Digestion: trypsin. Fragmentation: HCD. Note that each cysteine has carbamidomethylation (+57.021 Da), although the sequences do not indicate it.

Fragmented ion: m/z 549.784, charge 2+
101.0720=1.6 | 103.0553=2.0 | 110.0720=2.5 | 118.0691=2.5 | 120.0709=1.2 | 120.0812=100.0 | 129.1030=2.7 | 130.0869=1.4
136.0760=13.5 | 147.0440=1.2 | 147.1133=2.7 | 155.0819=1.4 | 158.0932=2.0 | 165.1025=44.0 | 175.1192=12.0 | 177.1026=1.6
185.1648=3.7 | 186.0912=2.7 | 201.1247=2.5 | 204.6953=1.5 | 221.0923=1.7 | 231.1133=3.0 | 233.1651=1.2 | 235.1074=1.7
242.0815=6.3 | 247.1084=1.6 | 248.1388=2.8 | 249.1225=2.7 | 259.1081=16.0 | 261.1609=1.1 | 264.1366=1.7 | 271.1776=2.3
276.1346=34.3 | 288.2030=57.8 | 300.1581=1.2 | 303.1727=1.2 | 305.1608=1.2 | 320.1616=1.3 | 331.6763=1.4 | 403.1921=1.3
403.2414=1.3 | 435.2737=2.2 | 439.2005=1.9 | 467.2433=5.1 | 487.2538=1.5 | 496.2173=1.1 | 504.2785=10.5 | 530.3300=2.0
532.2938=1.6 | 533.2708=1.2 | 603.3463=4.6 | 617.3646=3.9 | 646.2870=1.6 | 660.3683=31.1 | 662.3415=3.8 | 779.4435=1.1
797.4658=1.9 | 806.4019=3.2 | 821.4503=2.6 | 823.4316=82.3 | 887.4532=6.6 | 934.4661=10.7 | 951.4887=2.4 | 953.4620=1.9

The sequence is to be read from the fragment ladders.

In neutral form, the 2+ precursor at m/z 549.784 has a mass of 1097.553 Da.

y ladder as read from the C-terminus, with water plus a proton (19.018) as the base:
y1 175.1192: +156.1014 = R
y2 288.2030: +113.0838 = L/I
y4 504.2785: +216.0755 = a gap, perhaps D + T, or E + S
y5 603.3463: +99.0678 = V
y6 660.3683: +57.0220 = G
y7 823.4316: +163.0633 = Y
y8 951.4887: +128.0571 = Q
How far from the last y ion to MH+? 147.07 = F

b ions read from the N-terminal end; the starting point is a proton (1.007):
b2 276.1346: +275.1273 = a gap, perhaps F + Q, or K + M(+15.99)
b3 439.2005: +163.0659 = Y
b4 496.2173: +57.0168 = G

These singly charged ions give only part of the sequence: FQYGV{216.0755}LR. L stands for leucine or isoleucine, which have the same mass.

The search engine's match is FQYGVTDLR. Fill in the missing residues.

TD weighs 216.075, for the gap of 216.0755.
Peptide mass: 1097.551 Da (calculated).

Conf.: 0.99
Labelled peaks:
101.0720 → Q immonium
120.0812 → F immonium
136.0760 → Y immonium
158.0932 → y1-NH3
175.1192 → y1
201.1247 → int. VT
221.0923 → int. YG
248.1388 → a2
259.1081 → b2-NH3
271.1776 → y2-NH3
276.1346 → b2
288.2030 → y2
320.1616 → int. YGV
439.2005 → b3
467.2433 → y8-H2O^2
487.2538 → y4-NH3
496.2173 → b4
504.2785 → y4
603.3463 → y5
660.3683 → y6
806.4019 → y7-NH3
823.4316 → y7
934.4661 → y8-NH3
951.4887 → y8